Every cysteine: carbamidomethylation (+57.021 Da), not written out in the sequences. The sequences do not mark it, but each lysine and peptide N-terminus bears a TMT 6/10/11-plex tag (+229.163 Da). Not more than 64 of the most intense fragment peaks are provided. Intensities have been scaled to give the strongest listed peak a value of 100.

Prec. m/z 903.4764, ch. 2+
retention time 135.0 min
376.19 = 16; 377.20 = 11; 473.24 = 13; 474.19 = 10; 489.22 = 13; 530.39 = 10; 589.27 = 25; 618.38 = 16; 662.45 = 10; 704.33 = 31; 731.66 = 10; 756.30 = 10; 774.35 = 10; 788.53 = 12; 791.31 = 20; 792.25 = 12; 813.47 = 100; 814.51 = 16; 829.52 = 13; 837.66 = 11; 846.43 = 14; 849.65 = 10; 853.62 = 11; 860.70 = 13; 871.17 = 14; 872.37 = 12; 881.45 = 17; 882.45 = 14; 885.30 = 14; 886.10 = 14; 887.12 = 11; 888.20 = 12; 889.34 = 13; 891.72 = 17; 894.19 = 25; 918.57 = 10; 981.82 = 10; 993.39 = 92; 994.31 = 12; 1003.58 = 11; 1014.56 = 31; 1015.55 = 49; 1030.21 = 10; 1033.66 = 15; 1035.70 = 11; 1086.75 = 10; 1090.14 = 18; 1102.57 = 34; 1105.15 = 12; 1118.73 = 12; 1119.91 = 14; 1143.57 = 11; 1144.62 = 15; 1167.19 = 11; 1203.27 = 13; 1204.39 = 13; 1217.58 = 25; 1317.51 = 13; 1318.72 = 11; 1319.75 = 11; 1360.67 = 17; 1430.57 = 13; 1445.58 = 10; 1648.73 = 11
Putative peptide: MLDDSSDPILTTIR - 0.99
Modifications: only the fixed ones
Calculated mass: 1804.9444 Da
Precursor error: -3.4 ppm
Share of listed intensity explained: 40%
Cleavages seen: 5 of 13
From protein: Glycogen [starch] synthase, muscle (GYS1, P13807)
Residues: 448-461
Taxon: Homo sapiens
What each peak is:
813.47 → y7
1015.55 → y9
1102.57 → y10
1217.58 → y11
1445.58 → y13
589.27 → b3
704.33 → b4
791.31 → b5
993.39 → b7
473.24 → y4-17
792.25 → b5 iso1
814.51 → y7 iso1
994.31 → b7 iso1

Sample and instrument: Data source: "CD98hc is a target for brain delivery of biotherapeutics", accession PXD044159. This sample is of Homo sapiens origin. Proteolytic enzyme: trypsin. Instrument used: Orbitrap Fusion. Fragmentation used: CID. Fragment masses are of low resolution, good to about 0.5 m/z.